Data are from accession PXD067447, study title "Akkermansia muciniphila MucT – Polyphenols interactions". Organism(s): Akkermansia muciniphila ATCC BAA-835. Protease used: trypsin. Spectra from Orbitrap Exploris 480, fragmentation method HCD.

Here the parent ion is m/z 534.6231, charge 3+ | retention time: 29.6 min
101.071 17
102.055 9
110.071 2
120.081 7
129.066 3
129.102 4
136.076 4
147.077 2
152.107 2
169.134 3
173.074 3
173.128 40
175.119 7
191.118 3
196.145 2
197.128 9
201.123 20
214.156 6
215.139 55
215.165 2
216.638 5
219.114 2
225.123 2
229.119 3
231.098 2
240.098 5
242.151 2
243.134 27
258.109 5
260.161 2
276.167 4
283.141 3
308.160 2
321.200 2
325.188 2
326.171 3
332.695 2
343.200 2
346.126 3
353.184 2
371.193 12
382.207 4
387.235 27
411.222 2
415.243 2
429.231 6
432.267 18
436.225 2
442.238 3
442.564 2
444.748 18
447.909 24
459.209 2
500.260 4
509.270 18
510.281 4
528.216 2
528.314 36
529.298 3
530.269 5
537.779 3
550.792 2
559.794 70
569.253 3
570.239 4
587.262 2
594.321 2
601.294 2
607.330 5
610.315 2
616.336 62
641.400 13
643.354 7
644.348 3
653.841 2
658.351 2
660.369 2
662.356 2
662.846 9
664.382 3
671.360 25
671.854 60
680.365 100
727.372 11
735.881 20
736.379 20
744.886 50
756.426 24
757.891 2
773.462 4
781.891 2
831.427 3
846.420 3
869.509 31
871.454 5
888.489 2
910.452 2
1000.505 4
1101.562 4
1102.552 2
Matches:
1) LEQLTEDLLDRTR [almost certain]
Mods: none; Elemental formula: C67H116N20O25; Calculated mass: 1600.8420 Da; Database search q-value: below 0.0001; Precursor neutral mass: 1600.847 Da
Peak assignments: y11^2 680.365 | y9^2 559.794 | y10^2 616.336 | y11-17^2 671.854 | a2 215.139 | y12^2 744.886 | b2 243.134 | y6^2 387.235 | y11-18^2 671.360 | y12-17^2 736.379 | y12-18^2 735.881 | y8^2 509.270 | y7^2 444.748 | y3 432.267 | imm Q 101.071 | b3 371.193 | imm E 102.055 | y1 175.119 | y5-17 643.354 | int. QL-28 214.156 | y4-17 530.269 | int. EQ-18 240.098 | y3^2 216.638 | y10-18^2 607.330 | int. EQ 258.109 | y9-17 1101.562 | y6 773.462 | y8-17 1000.505 | y8-18^2 500.260 | y2 276.167 | int. TED 346.126 | int. DL 229.119 | int. QL 242.151 | y3-17 415.243 | b3-18 353.184 | int. TE 231.098 | b2-18 225.123 | y9-18^2 550.792 | int. LTED 459.209 | y7 888.489 | a3 343.200
Looks chimeric with: SILDIPANVK (2+), giving b2 201.123 | y5 528.314 | y6 641.400 | y7 756.426 | y8 869.509